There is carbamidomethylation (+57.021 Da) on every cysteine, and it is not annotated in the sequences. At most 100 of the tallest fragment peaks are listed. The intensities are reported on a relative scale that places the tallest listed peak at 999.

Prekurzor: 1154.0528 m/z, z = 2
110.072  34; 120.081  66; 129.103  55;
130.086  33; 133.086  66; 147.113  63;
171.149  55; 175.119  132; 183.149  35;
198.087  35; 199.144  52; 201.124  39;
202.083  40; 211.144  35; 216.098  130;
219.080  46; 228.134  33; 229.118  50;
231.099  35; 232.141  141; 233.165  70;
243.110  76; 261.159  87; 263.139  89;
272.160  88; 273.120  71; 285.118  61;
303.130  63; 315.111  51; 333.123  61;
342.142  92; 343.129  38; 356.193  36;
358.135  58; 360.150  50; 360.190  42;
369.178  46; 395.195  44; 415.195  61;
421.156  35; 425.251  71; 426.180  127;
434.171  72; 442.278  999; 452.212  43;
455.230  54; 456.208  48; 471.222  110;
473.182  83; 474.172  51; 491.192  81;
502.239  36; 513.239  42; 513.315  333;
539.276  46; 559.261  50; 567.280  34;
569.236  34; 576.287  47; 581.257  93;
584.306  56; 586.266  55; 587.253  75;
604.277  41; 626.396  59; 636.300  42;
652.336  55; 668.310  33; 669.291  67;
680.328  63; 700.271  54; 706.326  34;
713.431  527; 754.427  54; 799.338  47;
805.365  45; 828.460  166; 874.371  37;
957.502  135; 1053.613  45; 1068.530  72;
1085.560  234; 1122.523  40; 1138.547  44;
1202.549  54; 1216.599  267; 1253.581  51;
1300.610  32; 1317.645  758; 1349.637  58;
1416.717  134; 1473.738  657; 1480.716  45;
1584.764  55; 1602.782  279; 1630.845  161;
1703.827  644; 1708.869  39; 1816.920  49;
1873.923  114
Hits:
1) MSNTGITEGVTMQEDSLAPLGR, probability 99%
Elemental formula: C94H159N27O36S2 | Calculated mass: 2306.0882 Da | Explained intensity: 69% | Source protein: Condensin complex subunit 3 isoform X1 (LOC118274883, A0A9R0DT66) | Organism: Spodoptera frugiperda
Interpreted peaks: y1 = 175.119 | int. PL-CO = 183.149 | int. NT-H2O = 198.087 | int. VT = 201.124 | int. SN = 202.083 | int. PL = 211.144 | int. NT = 216.098 | b2 = 219.080 | int. TE = 231.099 | y2 = 232.141 | int. TGI = 272.160 | int. NTG = 273.120 | int. SNT-H2O = 285.118 | int. SNT = 303.130 | b3-H2O = 315.111 | b3 = 333.123 | int. SNTG = 360.150 | y4-NH3 = 425.251 | b4 = 434.171 | y4 = 442.278 | b5-H2O = 473.182 | b5 = 491.192 | y5 = 513.315 | b6-H2O = 586.266 | b6-NH3 = 587.253 | b6 = 604.277 | y6 = 626.396 | y7 = 713.431 | y8 = 828.460 | b9-NH3 = 874.371 | y9 = 957.502 | y10-NH3 = 1068.530 | y10 = 1085.560 | y11 = 1216.599 | y12-NH3 = 1300.610 | y12 = 1317.645 | y13 = 1416.717 | y14 = 1473.738 | y15-H2O = 1584.764 | y15 = 1602.782 | y16 = 1703.827 | y17 = 1816.920 | y18 = 1873.923

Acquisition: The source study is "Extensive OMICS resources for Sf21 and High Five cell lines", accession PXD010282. Species in the dataset: Spodoptera frugiperda and Trichoplusia ni. Sample details: strain: Sf21; material: cells; extract: tryptic peptides, high pH reversed-phase prefractionated; method: MaxQuant Andromeda peak list, HCD FTMS. The digesting enzyme was trypsin. The software merged each recognised isotope cluster into one peak at charge 1.